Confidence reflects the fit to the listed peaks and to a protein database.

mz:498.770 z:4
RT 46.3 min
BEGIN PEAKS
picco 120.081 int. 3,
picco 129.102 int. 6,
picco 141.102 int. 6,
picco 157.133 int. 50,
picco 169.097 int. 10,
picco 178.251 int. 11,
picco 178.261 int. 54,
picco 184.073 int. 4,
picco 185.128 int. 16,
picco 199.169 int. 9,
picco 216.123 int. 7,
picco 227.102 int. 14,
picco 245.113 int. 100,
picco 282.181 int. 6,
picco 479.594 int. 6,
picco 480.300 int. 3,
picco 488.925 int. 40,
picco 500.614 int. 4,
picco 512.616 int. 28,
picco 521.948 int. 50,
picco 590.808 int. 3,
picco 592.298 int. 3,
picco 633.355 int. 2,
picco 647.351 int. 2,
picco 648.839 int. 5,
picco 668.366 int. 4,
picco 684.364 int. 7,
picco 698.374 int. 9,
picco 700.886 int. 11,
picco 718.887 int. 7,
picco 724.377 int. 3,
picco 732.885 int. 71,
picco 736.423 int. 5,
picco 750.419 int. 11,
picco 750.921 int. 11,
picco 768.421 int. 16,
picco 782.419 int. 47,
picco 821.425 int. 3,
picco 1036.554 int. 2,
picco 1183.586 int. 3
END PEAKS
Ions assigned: 245.11 (y2 +PE), 185.13 (b2 +AL), 282.18 (b3 +P), 227.10 (y2-18), 157.13 (a2)
Potential peptides: {"ALPALVM(+15.99)SKGHRIEEVPE": "60%"}
Precursor neutral mass: 1991.051 Da

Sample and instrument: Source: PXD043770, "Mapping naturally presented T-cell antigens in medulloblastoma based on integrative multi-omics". The sample material stems from Homo sapiens. Conditions of this sample: material: brain tumor tissue; clinical group: medulloblastoma; extract: HLA class II immunoprecipitation (Tü39 and L243). Protease digestion: not performed. These are HCD spectra acquired on Orbitrap Fusion Lumos.